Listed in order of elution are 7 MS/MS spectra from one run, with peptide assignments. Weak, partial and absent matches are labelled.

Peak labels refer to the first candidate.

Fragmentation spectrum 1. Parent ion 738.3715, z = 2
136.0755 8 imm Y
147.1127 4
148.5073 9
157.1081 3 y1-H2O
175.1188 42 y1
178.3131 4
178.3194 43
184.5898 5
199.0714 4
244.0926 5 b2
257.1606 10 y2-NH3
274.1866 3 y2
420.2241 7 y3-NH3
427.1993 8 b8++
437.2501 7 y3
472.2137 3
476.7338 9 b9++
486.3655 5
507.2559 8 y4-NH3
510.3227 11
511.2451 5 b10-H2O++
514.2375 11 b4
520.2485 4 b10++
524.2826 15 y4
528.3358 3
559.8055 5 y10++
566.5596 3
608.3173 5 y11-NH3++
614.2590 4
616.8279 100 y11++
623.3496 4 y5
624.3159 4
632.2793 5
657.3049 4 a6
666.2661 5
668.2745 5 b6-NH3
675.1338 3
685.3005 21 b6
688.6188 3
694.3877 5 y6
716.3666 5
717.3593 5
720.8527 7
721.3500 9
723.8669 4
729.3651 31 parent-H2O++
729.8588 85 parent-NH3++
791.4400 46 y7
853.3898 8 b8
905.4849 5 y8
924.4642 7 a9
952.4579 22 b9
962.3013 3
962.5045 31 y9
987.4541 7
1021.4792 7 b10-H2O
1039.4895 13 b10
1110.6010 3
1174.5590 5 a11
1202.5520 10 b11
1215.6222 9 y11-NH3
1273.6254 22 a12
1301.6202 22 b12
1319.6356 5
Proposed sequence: NQ[Deamidated]NRGNPAVSYVR
Confidence: tentative, 60%
Lower-ranked matches: N[Deamidated]QNRGNPAVSYVR, tentative, 40%
Same sequence; the site is what is uncertain.

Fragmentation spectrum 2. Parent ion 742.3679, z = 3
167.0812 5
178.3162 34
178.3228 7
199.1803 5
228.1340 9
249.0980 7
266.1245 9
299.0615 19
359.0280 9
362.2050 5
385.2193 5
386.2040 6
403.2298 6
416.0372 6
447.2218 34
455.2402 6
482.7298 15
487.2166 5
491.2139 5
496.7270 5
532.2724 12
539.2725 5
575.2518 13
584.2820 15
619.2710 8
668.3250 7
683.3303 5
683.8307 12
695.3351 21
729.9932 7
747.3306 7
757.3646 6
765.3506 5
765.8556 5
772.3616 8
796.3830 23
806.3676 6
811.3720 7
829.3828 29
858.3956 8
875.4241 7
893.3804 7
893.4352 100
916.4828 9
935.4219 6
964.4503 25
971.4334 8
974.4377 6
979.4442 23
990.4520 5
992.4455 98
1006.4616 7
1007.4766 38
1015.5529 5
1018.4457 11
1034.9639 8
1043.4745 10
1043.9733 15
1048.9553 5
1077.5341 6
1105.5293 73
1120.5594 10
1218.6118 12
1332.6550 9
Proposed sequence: no reliable match

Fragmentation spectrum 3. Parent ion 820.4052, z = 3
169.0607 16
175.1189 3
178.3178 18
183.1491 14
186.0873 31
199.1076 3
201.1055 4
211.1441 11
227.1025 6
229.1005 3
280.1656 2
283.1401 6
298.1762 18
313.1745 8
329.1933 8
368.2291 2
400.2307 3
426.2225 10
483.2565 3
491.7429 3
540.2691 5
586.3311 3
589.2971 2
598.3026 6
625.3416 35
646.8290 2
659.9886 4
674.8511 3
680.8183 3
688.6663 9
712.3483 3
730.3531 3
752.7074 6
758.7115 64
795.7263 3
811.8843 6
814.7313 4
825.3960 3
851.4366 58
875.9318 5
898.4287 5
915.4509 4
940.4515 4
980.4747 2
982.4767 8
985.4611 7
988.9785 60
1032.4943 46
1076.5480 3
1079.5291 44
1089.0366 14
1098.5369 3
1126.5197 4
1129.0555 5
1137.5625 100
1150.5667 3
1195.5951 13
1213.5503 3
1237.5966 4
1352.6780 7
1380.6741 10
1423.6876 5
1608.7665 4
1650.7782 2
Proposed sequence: no confident match

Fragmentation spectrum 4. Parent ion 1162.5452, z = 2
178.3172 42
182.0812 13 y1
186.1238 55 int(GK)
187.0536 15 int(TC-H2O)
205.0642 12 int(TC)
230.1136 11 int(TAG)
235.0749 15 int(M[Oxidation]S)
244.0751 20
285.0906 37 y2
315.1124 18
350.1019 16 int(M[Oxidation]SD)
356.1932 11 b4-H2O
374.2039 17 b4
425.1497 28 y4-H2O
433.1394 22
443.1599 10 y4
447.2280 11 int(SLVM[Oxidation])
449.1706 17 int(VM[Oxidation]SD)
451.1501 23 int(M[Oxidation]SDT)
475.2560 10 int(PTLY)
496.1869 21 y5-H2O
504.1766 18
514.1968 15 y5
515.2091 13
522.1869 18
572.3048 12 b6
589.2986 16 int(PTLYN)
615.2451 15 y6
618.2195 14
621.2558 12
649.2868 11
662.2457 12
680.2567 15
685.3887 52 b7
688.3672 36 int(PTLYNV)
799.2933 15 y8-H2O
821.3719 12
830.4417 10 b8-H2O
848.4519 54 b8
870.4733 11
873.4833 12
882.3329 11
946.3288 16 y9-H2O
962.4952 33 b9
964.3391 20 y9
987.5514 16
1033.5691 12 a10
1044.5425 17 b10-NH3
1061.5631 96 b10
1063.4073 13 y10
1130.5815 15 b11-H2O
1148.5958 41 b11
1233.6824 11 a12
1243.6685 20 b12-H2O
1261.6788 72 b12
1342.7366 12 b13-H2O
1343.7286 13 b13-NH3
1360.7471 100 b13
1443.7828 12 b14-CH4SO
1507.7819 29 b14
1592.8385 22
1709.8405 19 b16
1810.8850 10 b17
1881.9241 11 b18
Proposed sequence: STGKPTLYNVSLVM[Oxidation]SDTAGTCY
Confidence: firm, 99%
Modifications: oxidation on M14
Order not fixed by the main ion series: S1-K4, P5-T6, S15-D16, G19-T20

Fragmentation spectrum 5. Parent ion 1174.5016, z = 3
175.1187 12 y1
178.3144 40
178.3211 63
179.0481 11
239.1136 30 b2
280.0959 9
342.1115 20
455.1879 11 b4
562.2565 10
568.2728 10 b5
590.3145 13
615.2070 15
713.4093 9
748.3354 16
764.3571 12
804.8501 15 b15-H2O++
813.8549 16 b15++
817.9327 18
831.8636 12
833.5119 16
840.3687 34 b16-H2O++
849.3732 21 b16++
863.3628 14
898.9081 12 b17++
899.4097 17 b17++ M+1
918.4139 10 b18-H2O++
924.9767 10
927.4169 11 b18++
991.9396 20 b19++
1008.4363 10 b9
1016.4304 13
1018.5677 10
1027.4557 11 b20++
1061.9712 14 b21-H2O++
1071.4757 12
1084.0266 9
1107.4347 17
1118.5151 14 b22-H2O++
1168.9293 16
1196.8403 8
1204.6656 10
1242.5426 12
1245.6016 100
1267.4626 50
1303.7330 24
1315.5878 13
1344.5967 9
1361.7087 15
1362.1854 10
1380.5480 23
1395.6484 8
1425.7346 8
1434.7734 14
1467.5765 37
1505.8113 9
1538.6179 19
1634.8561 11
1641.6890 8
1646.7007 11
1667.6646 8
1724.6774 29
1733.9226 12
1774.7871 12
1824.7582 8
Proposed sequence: THTN[Deamidated]ISESHPN[Deamidated]ATFSAVGEASIC[Carbamidomethyl]EDDDWSGER
Confidence: good, 85%
Modifications: deamidation on N4, deamidation on N11 and carbamidomethylation on C23
Order not fixed by the main ion series: T1-H2, T3-N4, S6-H9, P10-S15, S21-E31

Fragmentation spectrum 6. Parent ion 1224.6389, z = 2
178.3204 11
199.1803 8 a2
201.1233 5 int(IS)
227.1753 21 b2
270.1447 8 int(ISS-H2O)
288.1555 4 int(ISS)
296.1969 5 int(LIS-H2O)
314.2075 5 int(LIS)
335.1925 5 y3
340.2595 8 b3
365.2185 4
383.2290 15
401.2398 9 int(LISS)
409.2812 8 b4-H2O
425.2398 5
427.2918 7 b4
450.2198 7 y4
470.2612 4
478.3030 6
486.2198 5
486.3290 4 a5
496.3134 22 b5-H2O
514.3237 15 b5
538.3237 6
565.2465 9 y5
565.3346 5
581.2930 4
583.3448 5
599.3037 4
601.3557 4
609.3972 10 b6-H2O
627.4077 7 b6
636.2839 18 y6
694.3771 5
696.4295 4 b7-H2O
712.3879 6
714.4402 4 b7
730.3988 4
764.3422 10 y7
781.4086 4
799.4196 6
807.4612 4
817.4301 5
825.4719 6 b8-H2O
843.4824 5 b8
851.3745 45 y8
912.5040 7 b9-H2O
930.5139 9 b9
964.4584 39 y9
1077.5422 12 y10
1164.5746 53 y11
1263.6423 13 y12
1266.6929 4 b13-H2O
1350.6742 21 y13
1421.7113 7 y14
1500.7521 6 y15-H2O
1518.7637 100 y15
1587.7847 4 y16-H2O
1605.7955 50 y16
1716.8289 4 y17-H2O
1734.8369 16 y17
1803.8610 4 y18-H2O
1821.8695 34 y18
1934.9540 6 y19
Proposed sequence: LLISSLSESPASVSILSQADN[Deamidated]TSK
Confidence: firm, 99%
Modifications: deamidation on N21
Order not fixed by the main ion series: T22-K24

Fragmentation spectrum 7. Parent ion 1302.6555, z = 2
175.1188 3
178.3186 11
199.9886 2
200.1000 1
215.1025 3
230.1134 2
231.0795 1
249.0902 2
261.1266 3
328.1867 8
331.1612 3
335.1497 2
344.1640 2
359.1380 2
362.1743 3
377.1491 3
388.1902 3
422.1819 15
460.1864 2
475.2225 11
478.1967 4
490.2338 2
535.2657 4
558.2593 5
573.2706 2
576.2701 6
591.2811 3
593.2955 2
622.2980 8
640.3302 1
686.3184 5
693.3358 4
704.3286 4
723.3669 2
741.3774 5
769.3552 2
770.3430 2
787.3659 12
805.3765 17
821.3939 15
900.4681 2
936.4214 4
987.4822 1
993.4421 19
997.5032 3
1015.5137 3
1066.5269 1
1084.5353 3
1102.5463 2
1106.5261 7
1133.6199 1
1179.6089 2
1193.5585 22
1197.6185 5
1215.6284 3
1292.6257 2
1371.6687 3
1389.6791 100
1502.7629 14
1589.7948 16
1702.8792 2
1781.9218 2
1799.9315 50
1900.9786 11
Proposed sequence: no peptide assigned

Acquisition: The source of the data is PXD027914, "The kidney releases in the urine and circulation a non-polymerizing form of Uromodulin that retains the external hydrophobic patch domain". The sample under study is from Homo sapiens. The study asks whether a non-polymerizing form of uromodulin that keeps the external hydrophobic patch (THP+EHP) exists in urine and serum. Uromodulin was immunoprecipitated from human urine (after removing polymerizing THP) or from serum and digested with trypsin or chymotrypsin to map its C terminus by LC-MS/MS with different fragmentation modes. Sample details: method: Orbitrap Fusion Lumos, trypsin digest, EThcD. Protease: trypsin. The data were collected using HCD fragmentation.